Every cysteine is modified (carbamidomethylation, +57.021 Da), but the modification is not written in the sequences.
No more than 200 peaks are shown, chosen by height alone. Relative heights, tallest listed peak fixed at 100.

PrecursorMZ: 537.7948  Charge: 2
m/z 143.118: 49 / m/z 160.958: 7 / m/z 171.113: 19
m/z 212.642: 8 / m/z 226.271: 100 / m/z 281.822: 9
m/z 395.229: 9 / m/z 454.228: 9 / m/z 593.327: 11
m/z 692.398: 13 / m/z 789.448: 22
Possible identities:
* GLDPVADIFK: highly likely
Modifications: none | Monoisotopic mass: 1073.5757 Da | Cleavages seen: 4 of 9 | Protein: Cullin family profile domain-containing protein (CHLRE_17g734400v5, A0A2K3CR94) | Species: Chlamydomonas reinhardtii | Measured neutral mass: 1073.575 Da
Marked peaks: y5 = 593.33, y6 = 692.40, y7 = 789.45, y7++ = 395.23, b2 = 171.11, a2 = 143.12

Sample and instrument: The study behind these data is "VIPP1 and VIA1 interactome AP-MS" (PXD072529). Organisms in this study: Synechocystis sp. PCC 6803 and Chlamydomonas reinhardtii. Sample conditions: extract: co-immunoprecipitation eluate, in-gel trypsin digest. Cleaved with trypsin. The fragmentation method was HCD.